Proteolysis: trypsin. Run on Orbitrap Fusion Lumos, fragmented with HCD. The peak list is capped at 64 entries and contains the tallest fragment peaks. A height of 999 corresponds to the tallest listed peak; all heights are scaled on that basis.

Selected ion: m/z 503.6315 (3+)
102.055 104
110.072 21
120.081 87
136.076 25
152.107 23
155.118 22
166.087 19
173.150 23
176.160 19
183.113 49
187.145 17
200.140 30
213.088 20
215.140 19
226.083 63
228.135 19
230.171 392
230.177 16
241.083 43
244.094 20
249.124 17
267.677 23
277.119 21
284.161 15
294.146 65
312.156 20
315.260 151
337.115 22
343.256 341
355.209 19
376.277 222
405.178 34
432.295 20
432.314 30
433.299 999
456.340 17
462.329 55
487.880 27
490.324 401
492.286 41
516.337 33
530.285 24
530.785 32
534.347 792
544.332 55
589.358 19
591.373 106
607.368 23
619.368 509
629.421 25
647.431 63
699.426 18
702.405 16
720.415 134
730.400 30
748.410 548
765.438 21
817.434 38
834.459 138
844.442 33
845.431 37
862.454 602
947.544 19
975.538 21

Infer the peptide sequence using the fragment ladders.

Precursor m/z = 503.6315, charge = 3+, neutral mass = 1507.873 Da.

y-ion series, C-terminus onward, starting at 19.018 (water plus a proton):
y1 376.277: +357.259 = K(+229.16)
y2 433.299: +57.022 = G
y3 534.347: +101.048 = T
y4 647.431: +113.084 = L/I
Gap from the last y ion to MH+: 861.45 = a stretch of undetermined residues

Beginning at a proton (1.007), read the b ions from the N-terminus:
b1 343.256: +342.249 = L/I with the terminal +229.16
b2 490.324: +147.068 = F
b3 619.368: +129.044 = E
b4 748.410: +129.042 = E
b5 862.454: +114.044 = N
b6 975.538: +113.084 = L/I
From: last b ion; to: whole peptide (MH+ - H2O); difference: 515.33 = a stretch of undetermined residues

The matched sequence, [TMT6plex]-IFEENLTGK[TMT6plex], has a theoretical mass of 1507.865 Da. The ladders do not distinguish L from I.

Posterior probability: 0.99
Marked peaks:
  102.055 Imm-E
  120.081 Imm-F
  187.145 int. LT-28
  200.140 int. NL-28
  215.140 int. LT
  226.083 int. EN-18
  228.135 int. NL
  230.171 tag ion
  244.094 int. EN
  249.124 int. FE-28
  267.677 y3^2+
  277.119 int. FE
  315.260 a1
  343.256 b1
  376.277 y1
  433.299 y2
  462.329 a2
  490.324 b2
  516.337 y3-18
  534.347 y3
  591.373 a3
  619.368 b3
  629.421 y4-18
  647.431 y4
  720.415 a4
  730.400 b4-18
  748.410 b4
  834.459 a5
  844.442 b5-18
  845.431 b5-17
  862.454 b5
  947.544 a6
  975.538 b6